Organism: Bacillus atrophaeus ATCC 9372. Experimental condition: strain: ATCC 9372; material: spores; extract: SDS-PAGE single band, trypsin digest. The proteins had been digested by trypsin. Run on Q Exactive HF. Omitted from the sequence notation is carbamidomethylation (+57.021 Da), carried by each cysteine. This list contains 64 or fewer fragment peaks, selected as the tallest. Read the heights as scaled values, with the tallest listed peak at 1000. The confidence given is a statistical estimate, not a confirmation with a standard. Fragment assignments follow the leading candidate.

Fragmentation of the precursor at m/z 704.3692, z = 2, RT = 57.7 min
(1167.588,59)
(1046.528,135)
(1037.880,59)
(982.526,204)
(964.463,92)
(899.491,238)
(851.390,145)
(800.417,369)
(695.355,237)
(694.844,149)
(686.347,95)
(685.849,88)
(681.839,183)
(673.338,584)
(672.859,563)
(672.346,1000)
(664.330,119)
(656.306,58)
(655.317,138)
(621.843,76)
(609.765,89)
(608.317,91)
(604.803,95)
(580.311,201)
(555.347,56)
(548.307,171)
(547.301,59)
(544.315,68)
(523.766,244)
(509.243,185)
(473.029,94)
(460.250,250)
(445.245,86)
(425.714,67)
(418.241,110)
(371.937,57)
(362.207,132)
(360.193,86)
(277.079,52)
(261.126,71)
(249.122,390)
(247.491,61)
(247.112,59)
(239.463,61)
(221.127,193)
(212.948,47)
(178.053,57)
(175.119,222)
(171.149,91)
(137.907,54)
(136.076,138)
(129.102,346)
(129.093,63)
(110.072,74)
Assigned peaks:
y1 +R	175.119
y4 +GVE	460.250
y7 +KPD	800.417
y8 +V	899.491
y9 +M(+15.99)	1046.528
y9^2+	523.766
y10^2+ +I	580.311
b2 +TF	249.122
b3 +I	362.207
b4 +M(+15.99)	509.243
b5 +V	608.317
y9-CH4SO	982.526
y10-CH4SO^2+	548.307
b4-CH4SO	445.245
b5-CH4SO	544.315
b6-NH3^2+	360.193
a2	221.127
p-H2O^2+	695.355
Plausible peptides:
* TFIM(+15.99)VKPDGVER (99%)
Mods: oxidation on M4
Molecular formula: C62H102N16O19S
Monoisotopic mass: 1406.7228 Da
Explained intensity: 40%
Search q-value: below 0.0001
Order not fixed by the main ion series: T1-F2, K6-D8, G9-E11